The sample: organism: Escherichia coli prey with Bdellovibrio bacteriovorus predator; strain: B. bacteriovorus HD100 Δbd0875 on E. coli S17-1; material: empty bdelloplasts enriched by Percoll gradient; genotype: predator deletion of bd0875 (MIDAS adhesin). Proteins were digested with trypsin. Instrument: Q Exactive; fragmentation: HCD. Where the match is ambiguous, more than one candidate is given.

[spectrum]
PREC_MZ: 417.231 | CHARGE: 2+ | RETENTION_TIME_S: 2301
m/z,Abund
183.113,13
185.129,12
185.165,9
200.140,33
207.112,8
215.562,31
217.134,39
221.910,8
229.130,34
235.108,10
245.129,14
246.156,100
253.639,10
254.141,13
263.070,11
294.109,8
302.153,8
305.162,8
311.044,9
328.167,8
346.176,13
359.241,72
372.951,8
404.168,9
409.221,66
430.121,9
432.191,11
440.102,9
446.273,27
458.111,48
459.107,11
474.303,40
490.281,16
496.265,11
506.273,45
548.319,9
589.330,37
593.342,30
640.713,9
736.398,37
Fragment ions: y4 at 474.303, y5 at 589.330, y6 at 736.398, b2 at 245.129, a2 at 217.134
Leading candidate: PFDVSIR
Confidence: 95%
Modifications: none
Elemental formula: C38H60N10O11
Intensity explained: 18%
Cleavages seen: 3 of 6
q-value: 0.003
Cleavage: one end was not made by the enzyme